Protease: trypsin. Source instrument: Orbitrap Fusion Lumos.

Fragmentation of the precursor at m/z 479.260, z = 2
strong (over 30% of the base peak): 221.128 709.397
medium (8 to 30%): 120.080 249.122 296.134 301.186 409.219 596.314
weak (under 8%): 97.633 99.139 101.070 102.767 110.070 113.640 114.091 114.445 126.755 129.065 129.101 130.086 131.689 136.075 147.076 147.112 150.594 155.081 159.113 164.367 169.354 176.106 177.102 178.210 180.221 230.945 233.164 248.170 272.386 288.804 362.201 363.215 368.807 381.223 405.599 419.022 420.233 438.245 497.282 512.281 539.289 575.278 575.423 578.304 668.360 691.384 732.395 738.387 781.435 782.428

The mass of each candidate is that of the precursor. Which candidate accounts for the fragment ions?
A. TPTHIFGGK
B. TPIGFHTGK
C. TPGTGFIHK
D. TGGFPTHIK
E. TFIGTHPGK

E fits best. b and y ions matched in the spectrum: 1 for A, 1 for B, 1 for C, 1 for D and 7 for E.

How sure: very strong
Annotated peaks:
110.070,Imm-H
120.080,Imm-F
129.101,y1-H2O
130.086,y1-NH3
147.112,y1
155.081,internal-PG
221.128,a2
249.122,b2
296.134,internal-GTH
301.186,y3
409.219,internal-IGTH
420.233,y4-H2O
438.245,y4
539.289,y5
578.304,y6-H2O
596.314,y6
691.384,y7-H2O
709.397,y7